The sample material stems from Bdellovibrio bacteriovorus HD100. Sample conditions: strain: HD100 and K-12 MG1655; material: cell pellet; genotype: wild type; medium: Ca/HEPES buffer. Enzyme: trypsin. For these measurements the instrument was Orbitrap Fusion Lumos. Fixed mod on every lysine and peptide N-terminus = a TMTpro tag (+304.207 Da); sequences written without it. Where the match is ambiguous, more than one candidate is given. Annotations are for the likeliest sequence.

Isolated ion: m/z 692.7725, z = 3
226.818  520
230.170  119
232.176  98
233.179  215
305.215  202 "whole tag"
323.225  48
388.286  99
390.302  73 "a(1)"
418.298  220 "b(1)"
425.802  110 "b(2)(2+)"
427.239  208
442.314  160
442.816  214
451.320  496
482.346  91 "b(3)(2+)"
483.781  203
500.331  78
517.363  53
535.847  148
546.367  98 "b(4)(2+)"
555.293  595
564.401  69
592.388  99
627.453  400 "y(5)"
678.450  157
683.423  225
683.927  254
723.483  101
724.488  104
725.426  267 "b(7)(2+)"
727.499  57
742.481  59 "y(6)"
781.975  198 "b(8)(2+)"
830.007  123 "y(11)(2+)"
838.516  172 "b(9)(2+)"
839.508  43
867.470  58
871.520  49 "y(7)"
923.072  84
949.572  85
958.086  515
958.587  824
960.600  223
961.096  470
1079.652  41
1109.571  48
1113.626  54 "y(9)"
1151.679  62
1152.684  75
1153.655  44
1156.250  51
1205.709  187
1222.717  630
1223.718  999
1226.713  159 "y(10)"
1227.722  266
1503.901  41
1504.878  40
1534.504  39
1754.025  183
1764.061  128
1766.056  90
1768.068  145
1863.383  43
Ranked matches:
* IKIQNEDLIILR [0.99]
PTMs: only the fixed ones; Precursor error: -0.3 ppm; Cleavages seen: 9 of 11; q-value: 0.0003; Observed mass: 2075.296 Da